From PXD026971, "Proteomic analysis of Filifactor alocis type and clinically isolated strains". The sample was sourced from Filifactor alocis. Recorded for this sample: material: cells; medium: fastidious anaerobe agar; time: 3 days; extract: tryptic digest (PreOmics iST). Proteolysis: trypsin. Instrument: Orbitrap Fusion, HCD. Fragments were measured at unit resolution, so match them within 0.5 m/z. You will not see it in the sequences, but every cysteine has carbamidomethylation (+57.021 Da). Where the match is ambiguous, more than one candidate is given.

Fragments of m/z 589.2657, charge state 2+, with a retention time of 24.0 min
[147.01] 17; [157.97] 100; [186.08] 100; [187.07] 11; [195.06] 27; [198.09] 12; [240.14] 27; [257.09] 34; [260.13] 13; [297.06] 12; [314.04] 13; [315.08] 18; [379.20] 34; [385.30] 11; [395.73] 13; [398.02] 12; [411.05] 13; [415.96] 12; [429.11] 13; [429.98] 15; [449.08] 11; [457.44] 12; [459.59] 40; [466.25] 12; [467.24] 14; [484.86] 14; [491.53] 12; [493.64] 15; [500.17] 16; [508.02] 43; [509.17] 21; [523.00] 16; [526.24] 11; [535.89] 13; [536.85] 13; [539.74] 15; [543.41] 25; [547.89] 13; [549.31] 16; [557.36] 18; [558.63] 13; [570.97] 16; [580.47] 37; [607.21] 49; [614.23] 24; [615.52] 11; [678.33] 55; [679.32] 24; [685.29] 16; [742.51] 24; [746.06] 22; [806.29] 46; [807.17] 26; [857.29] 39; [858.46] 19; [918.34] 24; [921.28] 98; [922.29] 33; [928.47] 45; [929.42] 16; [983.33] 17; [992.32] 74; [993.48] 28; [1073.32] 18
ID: NAADGAAVEGM[+15.9949]R, 99%
Mods: oxidation on M11 | Chemical formula: C45H76N16O19S | Precursor mass error: -2.1 ppm | Matched intensity: 52% | Bond coverage: 8 of 11 | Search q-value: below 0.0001 | Precursor neutral mass: 1176.517 Da
Peak labels:
[147.01] 17 ?; [157.97] 100 a(2)+; [186.08] 100 b(2)+; [187.07] 11 ?; [195.06] 27 ?; [198.09] 12 ?; [240.14] 27 b(3)-NH3+; [257.09] 34 b(3)+; [260.13] 13 ?; [297.06] 12 ?; [314.04] 13 ?; [315.08] 18 ?; [379.20] 34 y(3)+; [385.30] 11 ?; [395.73] 13 ?; [398.02] 12 ?; [411.05] 13 b(5)-H2O+; [415.96] 12 ?; [429.11] 13 b(5)+; [429.98] 15 ?; [449.08] 11 ?; [457.44] 12 ?; [459.59] 40 ?; [466.25] 12 ?; [467.24] 14 ?; [484.86] 14 ?; [491.53] 12 ?; [493.64] 15 ?; [500.17] 16 b(6)+; [508.02] 43 y(4)+; [509.17] 21 ?; [523.00] 16 ?; [526.24] 11 ?; [535.89] 13 ?; [536.85] 13 ?; [539.74] 15 ?; [543.41] 25 ?; [547.89] 13 ?; [549.31] 16 ?; [557.36] 18 ?; [558.63] 13 ?; [570.97] 16 ?; [580.47] 37 precursor-H2O++; [607.21] 49 y(5)+; [614.23] 24 ?; [615.52] 11 ?; [678.33] 55 y(6)+; [679.32] 24 y(6)+ 13C; [685.29] 16 ?; [742.51] 24 ?; [746.06] 22 ?; [806.29] 46 y(8)+; [807.17] 26 y(8)+ 13C; [857.29] 39 ?; [858.46] 19 ?; [918.34] 24 ?; [921.28] 98 y(9)+; [922.29] 33 y(9)+ 13C; [928.47] 45 ?; [929.42] 16 ?; [983.33] 17 ?; [992.32] 74 y(10)+; [993.48] 28 y(10)+ 13C; [1073.32] 18 ?